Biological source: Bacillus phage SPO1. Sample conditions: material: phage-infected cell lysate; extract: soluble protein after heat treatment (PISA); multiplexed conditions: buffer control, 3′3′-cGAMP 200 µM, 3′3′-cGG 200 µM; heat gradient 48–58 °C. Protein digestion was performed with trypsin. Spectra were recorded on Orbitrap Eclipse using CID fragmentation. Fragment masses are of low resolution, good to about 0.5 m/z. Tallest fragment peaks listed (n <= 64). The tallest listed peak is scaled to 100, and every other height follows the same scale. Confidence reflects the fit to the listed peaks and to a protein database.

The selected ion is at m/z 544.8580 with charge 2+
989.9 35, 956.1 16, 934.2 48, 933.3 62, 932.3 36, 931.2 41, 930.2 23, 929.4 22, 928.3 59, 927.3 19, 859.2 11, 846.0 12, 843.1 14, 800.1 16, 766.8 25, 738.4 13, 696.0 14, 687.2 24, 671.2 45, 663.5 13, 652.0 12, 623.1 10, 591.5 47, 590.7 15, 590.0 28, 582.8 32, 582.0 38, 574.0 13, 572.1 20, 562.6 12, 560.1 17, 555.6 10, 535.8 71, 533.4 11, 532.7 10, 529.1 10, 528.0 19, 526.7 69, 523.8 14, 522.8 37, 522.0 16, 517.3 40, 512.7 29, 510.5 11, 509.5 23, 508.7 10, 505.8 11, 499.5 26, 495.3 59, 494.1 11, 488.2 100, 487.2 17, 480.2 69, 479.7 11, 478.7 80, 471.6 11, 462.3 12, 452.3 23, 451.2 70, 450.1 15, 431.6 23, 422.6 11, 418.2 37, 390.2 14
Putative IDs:
1. (tmtpro)-IVGLLGGR (0.90)
PTMs: a TMTpro tag on the N-terminus; Mass error: -2.2 ppm; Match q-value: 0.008; Measured neutral mass: 1087.701 Da
Interpreted peaks: [(535.8, "precursor-H2O^2"), (671.2, "y_7"), (517.3, "b_2"), (418.2, "b_1"), (572.1, "y_6"), (390.2, "a_1")]